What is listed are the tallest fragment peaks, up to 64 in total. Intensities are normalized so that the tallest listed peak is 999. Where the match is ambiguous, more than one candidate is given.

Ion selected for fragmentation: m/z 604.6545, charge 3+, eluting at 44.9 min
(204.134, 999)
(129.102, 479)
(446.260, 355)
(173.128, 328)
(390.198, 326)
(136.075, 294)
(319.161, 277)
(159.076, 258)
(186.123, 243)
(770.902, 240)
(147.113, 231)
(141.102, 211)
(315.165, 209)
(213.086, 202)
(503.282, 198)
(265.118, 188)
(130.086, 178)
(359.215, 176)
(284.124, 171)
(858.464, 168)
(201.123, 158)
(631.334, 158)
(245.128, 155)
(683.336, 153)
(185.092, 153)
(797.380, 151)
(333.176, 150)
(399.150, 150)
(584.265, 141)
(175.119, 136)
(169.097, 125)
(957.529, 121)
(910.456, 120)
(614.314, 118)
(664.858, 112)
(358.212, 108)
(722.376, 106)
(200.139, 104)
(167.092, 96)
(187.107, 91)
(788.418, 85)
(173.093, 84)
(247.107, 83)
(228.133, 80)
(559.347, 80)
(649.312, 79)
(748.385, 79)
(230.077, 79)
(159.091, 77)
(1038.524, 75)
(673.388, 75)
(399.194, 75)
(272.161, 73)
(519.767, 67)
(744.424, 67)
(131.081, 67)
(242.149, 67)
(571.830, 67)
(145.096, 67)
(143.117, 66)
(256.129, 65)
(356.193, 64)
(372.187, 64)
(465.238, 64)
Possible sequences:
- TGIPDADK[Carbamidomethyl]VNIQIADGK, 0.85
- TGIPDAD[Carbamidomethyl]KVNIQIADGK, 0.05
Modifications: carbamidomethylation on K8
Calculated monoisotopic mass: 1810.9425 Da
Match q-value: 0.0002
Protein: Potassium binding protein Kbp (kbp, P0ADE6)
Observed mass: 1810.942 Da
Peak labels (first sequence):
(204.134, 999) (y2)
(129.102, 479) (y1-H2O)
(446.260, 355) (unassigned)
(173.128, 328) (unassigned)
(390.198, 326) (y4)
(136.075, 294) (unassigned)
(319.161, 277) (y3)
(159.076, 258) (b2)
(186.123, 243) (y2-H2O)
(770.902, 240) (y14++)
(147.113, 231) (y1)
(141.102, 211) (unassigned)
(315.165, 209) (unassigned)
(213.086, 202) (unassigned)
(503.282, 198) (y5)
(265.118, 188) (unassigned)
(130.086, 178) (y1-NH3)
(359.215, 176) (unassigned)
(284.124, 171) (int PDA)
(858.464, 168) (y8)
(201.123, 158) (unassigned)
(631.334, 158) (y6)
(245.128, 155) (unassigned)
(683.336, 153) (int PDADK[Carbamidomethyl]V)
(185.092, 153) (unassigned)
(797.380, 151) (unassigned)
(333.176, 150) (unassigned)
(399.150, 150) (int PDAD)
(584.265, 141) (int PDADK[Carbamidomethyl])
(175.119, 136) (unassigned)
(169.097, 125) (unassigned)
(957.529, 121) (y9)
(910.456, 120) (unassigned)
(614.314, 118) (y6-NH3)
(664.858, 112) (y12++)
(358.212, 108) (unassigned)
(722.376, 106) (y13++)
(200.139, 104) (unassigned)
(167.092, 96) (unassigned)
(187.107, 91) (y2-NH3)
(788.418, 85) (unassigned)
(173.093, 84) (unassigned)
(247.107, 83) (unassigned)
(228.133, 80) (unassigned)
(559.347, 80) (unassigned)
(649.312, 79) (unassigned)
(748.385, 79) (unassigned)
(230.077, 79) (unassigned)
(159.091, 77) (unassigned)
(1038.524, 75) (unassigned)
(673.388, 75) (unassigned)
(399.194, 75) (unassigned)
(272.161, 73) (b3)
(519.767, 67) (unassigned)
(744.424, 67) (y7)
(131.081, 67) (a2)
(242.149, 67) (unassigned)
(571.830, 67) (y10++)
(145.096, 67) (unassigned)
(143.117, 66) (unassigned)
(256.129, 65) (unassigned)
(356.193, 64) (int NIQ)
(372.187, 64) (y4-H2O)
(465.238, 64) (unassigned)

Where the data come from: Taxonomy: Escherichia coli. Proteolytic enzyme: trypsin. Which instrument and fragmentation? Q Exactive and HCD.